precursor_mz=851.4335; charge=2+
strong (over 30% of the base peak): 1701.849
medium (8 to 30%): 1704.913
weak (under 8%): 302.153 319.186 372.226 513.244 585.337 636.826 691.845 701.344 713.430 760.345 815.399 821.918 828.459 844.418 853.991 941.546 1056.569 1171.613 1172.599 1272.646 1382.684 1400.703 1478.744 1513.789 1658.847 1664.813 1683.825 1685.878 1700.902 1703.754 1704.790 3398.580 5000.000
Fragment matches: 1701.849 (precursor), 1272.646 (y11), 1400.703 (y12), 585.337 (y5), 1056.569 (y9), 1513.789 (y13), 1382.684 (y12-H2O), 713.430 (y6), 636.826 (y11^2), 941.546 (y8), 691.845 (y12-H2O^2), 828.459 (y7), 302.153 (b3)
Rank 1: GMIQTDDLDKPLAER (very strong)
Modified residues: none
Chemical formula: C71H120N20O26S
Calculated mass: 1700.8403 Da
Mass error: +7.1 ppm
Bond coverage: 8 of 14
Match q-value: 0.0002

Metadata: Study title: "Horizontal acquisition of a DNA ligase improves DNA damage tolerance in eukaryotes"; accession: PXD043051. Sample origin: Adineta vaga. Conditions of this sample: material: whole animal soluble protein extract. Digestion: trypsin. Instrument = timsTOF Pro.